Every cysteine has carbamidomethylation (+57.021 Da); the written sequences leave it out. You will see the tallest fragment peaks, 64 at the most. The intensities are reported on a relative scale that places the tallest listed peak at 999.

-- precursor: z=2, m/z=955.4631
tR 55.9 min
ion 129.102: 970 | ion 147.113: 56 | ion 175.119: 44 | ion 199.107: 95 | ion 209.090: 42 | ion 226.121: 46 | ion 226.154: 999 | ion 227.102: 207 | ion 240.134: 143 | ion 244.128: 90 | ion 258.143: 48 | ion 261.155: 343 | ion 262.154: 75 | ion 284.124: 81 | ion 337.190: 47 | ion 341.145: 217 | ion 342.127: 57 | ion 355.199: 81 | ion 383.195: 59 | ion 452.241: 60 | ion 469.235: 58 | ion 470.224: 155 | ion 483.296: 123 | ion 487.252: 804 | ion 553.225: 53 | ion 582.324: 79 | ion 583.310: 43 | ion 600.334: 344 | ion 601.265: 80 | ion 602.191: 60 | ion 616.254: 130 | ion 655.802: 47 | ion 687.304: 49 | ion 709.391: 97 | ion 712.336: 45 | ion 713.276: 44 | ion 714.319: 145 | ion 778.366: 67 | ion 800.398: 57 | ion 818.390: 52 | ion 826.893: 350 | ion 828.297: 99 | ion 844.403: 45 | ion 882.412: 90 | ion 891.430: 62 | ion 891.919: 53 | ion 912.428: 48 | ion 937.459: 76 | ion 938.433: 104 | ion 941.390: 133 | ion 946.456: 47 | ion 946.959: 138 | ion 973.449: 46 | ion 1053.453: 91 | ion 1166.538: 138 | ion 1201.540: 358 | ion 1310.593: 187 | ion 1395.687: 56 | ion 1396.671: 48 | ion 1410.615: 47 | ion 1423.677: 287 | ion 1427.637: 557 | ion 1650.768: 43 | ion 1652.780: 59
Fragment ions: 147.11 y1, 261.16 y2, 487.25 y4, 600.33 y5, 844.40 y7, 973.45 y8, 1201.54 y10, 601.27 y10++, 1427.64 y12, 714.32 y12++, 778.37 y13++, 1652.78 y14, 826.89 y14++, 891.43 y15++, 258.14 b2, 355.20 b3, 483.30 b4, 709.39 b6, 1310.59 b11, 655.80 b11++, 1423.68 b12, 712.34 b12++, 882.41 b15++, 129.10 y1-H2O, 244.13 y2-NH3, 469.24 y4-H2O, 470.22 y4-NH3, 582.32 y5-H2O, 583.31 y5-NH3, 1410.62 y12-NH3, 818.39 y14-NH3++, 240.13 b2-H2O, 337.19 b3-H2O, 1395.69 a12, 946.46 parent-H2O++, 946.96 parent-NH3++, 199.11 internal EP-CO, 226.15 internal PK, 227.10 internal EP, 341.15 internal PEN, 713.28 internal PEPMEE
Match: KEPKPEPMEEDLPENK [99%]
Elemental formula: C82H132N20O30S; Calculated mass: 1908.9139 Da; Matched intensity: 83%; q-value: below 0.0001; Source protein: Stress-induced-phosphoprotein 1 (Stip1, Q60864); Neutral mass: 1908.912 Da; Residues whose order the peaks leave open: P5-E6, P7-M8, E10-D11, P13-E14

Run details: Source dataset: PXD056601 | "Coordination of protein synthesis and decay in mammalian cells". Species sampled: Mus musculus. Proteins were digested with trypsin. Spectra from Orbitrap Exploris 480, fragmentation method HCD.